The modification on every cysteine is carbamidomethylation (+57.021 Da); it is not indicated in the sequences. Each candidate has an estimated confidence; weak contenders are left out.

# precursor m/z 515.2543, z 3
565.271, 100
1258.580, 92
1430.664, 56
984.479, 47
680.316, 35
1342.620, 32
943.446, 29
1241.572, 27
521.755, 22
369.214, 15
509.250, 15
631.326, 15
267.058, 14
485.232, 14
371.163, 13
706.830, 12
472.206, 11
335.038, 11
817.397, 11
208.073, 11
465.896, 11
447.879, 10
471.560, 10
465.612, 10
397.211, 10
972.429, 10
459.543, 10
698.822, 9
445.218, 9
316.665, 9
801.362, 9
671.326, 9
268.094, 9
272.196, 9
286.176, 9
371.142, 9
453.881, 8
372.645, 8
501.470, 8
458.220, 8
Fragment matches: y6 = 631.326 | y8 = 817.397 | y11²⁺ = 521.755 | y12²⁺ = 565.271 | y13 = 1258.580 | y14²⁺ = 680.316 | y14³⁺ = 453.881 | y15 = 1430.664 | b3 = 286.176 | y15-H2O²⁺ = 706.830 | b4-H2O = 397.211 | precursor-H2O³⁺ = 509.250
ID: LATESGPAGEGGGRER, 0.90
Chemical formula: C61H102N22O25; Theoretical neutral mass: 1542.7386 Da; Precursor error: +1.6 ppm; Bonds covered: 7 of 15; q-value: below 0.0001; Source protein: Small ribosomal subunit protein uS3 (rpsC, B8H4E0); Protein positions: 219-234; Measured neutral mass: 1542.741 Da; Order taken from the database: G6-A8, G9-E10, G11-R16

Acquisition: Species: Caulobacter vibrioides NA1000. The sample: strain: NA1000; material: whole cells. For digestion, trypsin was used. Tandem mass spectra were obtained on timsTOF Pro.